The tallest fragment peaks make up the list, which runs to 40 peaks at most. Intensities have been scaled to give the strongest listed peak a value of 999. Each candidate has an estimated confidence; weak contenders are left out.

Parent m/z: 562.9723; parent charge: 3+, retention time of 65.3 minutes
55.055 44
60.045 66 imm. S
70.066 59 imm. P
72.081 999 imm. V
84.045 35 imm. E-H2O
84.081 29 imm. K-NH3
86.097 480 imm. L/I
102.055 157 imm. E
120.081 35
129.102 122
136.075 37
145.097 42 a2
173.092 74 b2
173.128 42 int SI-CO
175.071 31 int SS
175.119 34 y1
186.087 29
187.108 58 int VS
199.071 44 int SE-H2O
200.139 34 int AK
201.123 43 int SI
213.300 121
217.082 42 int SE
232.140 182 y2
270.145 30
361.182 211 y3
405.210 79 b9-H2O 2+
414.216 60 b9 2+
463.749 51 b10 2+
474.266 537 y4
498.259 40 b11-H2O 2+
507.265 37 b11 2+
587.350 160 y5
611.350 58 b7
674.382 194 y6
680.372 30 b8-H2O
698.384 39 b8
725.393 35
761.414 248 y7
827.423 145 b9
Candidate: ATAKPAASEVSSILEGR [near certain, 99%]
Modified residues: none
Molecular formula: C71H123N21O26
Calculated mass: 1685.8948 Da
Bonds covered: 11 of 16
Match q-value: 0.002
Taxon: Cryptococcus neoformans
Cleavage: one end was not made by the enzyme
Residues the ladder does not order: A1-T2, A3-A7

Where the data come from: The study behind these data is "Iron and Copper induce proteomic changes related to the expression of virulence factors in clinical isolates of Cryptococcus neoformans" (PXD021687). Taxonomy: Cryptococcus neoformans VNI. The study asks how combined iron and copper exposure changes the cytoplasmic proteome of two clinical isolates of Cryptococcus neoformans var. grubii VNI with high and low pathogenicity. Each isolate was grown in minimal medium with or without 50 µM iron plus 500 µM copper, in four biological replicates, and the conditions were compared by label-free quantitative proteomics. Experimental condition: strain: clinical isolate 2807 (VNI); material: cytoplasmic protein extract of yeast cells; medium: minimal medium. The proteins had been digested by trypsin. The mass spectrometer used for acquisition was Q Exactive HF.